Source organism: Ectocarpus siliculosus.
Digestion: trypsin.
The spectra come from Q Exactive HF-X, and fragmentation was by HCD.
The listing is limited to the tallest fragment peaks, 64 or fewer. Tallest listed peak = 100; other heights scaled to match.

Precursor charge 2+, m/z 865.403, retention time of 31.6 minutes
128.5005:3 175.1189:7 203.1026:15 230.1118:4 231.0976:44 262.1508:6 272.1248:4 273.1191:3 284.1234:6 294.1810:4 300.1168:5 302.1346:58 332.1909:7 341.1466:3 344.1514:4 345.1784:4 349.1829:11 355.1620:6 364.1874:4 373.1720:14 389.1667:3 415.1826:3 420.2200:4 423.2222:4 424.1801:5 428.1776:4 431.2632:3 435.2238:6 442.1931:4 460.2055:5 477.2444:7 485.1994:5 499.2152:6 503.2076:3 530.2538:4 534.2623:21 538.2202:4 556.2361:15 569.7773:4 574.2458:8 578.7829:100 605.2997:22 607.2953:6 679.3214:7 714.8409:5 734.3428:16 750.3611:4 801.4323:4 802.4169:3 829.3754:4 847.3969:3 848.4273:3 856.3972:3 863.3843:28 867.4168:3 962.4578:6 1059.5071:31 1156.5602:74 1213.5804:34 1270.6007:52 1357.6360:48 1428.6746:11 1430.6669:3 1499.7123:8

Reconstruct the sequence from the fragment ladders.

Charge 2+ and m/z 865.403 put the neutral mass of the precursor at 1728.791 Da.

Starting from water plus a proton (19.018), the y series reads from the C-terminus:
y1 175.1189: +156.1011 = R
y2 262.1508: +87.0319 = S
y3 349.1829: +87.0321 = S
y4 420.2200: +71.0371 = A
y5 477.2444: +57.0244 = G
y6 534.2623: +57.0179 = G
y7 605.2997: +71.0374 = A
y8 734.3428: +129.0431 = E
y9 863.3843: +129.0415 = E
y10 962.4578: +99.0735 = V
y11 1059.5071: +97.0493 = P
y12 1156.5602: +97.0531 = P
y13 1213.5804: +57.0202 = G
y14 1270.6007: +57.0203 = G
y15 1357.6360: +87.0353 = S
y16 1428.6746: +71.0386 = A
y17 1499.7123: +71.0377 = A
Last y -> MH+ (whole peptide): 230.09 = a gap that fits E + T (order open)

b ladder, starting at 1.007 for a proton, read from the N-terminus:
b2 231.0976: +230.0903 = a gap that fits E + T, or M + V (order open)
b3 302.1346: +71.0370 = A
b4 373.1720: +71.0374 = A
b5 460.2055: +87.0335 = S
b ion 574.2458: +114.0403 = possibly N, or G + G
b ion 867.4168: +293.1710 = a gap that fits H + R (order open)

The steps fix <gap 230.0903>AASGGPPVEEAGGASSR, where a mass stands for residues that they leave open.

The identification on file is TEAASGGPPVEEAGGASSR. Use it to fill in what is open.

TE weighs 230.090, for the gap of 230.0903.
Total: 1728.791 Da calculated, 1728.791 Da from the precursor.

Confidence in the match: 99%
Marked peaks:
175.1189 → y1
203.1026 → a2
230.1118 → internal AAS
231.0976 → b2
262.1508 → y2
272.1248 → internal EAA
273.1191 → internal ASGG
284.1234 → b3-H2O
294.1810 → internal PPV
302.1346 → b3
345.1784 → a4
349.1829 → y3
355.1620 → b4-H2O
373.1720 → b4
420.2200 → y4
423.2222 → internal PPVE
442.1931 → b5-H2O
460.2055 → b5
477.2444 → y5
499.2152 → b6-H2O
530.2538 → y11++
534.2623 → y6
556.2361 → b7-H2O
569.7773 → y12-H2O++
574.2458 → b7
578.7829 → y12++
605.2997 → y7
607.2953 → y13++
679.3214 → y15++
714.8409 → y16++
734.3428 → y8
750.3611 → y17++
856.3972 → prec-H2O++
863.3843 → y9
867.4168 → b10
962.4578 → y10
1059.5071 → y11
1156.5602 → y12
1213.5804 → y13
1270.6007 → y14
1357.6360 → y15
1428.6746 → y16
1499.7123 → y17